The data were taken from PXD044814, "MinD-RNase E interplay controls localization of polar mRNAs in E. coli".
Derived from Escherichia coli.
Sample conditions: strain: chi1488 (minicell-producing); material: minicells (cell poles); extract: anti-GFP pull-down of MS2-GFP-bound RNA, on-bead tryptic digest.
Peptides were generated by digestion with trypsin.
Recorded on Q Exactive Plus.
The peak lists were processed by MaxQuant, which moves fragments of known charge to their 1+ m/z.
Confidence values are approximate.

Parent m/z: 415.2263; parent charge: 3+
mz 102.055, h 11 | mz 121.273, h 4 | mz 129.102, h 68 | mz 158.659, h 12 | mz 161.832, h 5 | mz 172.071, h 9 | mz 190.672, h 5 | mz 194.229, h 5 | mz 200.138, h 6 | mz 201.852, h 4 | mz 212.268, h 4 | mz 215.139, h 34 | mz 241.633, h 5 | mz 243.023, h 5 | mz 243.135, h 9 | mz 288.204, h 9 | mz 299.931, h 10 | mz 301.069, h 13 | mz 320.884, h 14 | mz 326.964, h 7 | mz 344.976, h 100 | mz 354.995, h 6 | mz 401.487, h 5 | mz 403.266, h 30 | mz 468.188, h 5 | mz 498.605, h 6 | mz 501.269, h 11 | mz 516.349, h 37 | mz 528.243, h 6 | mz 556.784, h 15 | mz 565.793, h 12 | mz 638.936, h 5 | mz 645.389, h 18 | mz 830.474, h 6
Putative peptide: LEGNNAELGAKK
Posterior probability: 99%
Calculated monoisotopic mass: 1242.6568 Da
Precursor error: +0.2 ppm
Explained intensity: 52%
Taxon: Escherichia coli
Observed mass: 1242.657 Da
Order not fixed by the main ion series: G3-N4, G9-K12
Matched peaks: 129.10 = y1-18 | 516.35 = y5 | 215.14 = a2 | 403.27 = y4 | 645.39 = y6 | 556.78 = y11-18^2+ | 565.79 = y11^2+ | 501.27 = y10^2+ | 102.06 = immonium E | 243.14 = b2 | 830.47 = y8 | 528.24 = b5